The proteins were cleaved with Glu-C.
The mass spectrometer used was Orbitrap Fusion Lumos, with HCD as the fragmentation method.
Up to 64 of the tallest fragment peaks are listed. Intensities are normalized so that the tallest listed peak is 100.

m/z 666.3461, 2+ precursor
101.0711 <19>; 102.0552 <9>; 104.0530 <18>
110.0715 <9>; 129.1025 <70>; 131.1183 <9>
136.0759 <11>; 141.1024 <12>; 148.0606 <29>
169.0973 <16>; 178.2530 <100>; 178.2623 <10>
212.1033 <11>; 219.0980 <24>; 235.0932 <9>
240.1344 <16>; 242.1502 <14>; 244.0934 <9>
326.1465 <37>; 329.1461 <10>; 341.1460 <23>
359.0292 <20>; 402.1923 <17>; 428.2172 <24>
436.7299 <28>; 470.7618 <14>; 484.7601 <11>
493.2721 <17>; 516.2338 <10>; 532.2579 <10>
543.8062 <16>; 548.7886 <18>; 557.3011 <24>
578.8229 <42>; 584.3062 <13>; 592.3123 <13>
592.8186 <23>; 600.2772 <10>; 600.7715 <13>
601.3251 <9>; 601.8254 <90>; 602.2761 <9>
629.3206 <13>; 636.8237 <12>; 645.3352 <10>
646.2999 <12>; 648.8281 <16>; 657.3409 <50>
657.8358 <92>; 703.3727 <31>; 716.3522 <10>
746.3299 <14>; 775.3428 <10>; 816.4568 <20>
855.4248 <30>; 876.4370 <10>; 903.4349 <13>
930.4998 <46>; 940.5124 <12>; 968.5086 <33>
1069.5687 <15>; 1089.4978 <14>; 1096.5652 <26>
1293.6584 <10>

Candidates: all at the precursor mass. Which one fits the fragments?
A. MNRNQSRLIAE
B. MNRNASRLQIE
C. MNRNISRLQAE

C, namely MNRNISRLQAE. Count the b and y ions that match: 9 for A, 7 for B and 14 for C.

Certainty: very high
Matched peaks: 101.0711 imm. Q, 102.0552 imm. E, 104.0530 imm. M, 148.0606 y1, 219.0980 y2, 242.1502 internal-LQ, 329.1461 y3-H2O, 402.1923 b3, 428.2172 b7-NH3++, 436.7299 b7++, 484.7601 b8-NH3++, 493.2721 b8++, 516.2338 b4, 543.8062 y9++, 548.7886 b9-NH3++, 557.3011 b9++, 584.3062 b10-NH3++, 592.3123 y10-NH3++, 592.8186 b10++, 601.3251 a5, 629.3206 b5, 657.3409 precursor-H2O++, 657.8358 precursor-NH3++, 703.3727 y6, 716.3522 b6, 816.4568 y7, 855.4248 b7-NH3, 930.4998 y8, 968.5086 b8-NH3, 1069.5687 y9-NH3, 1096.5652 b9-NH3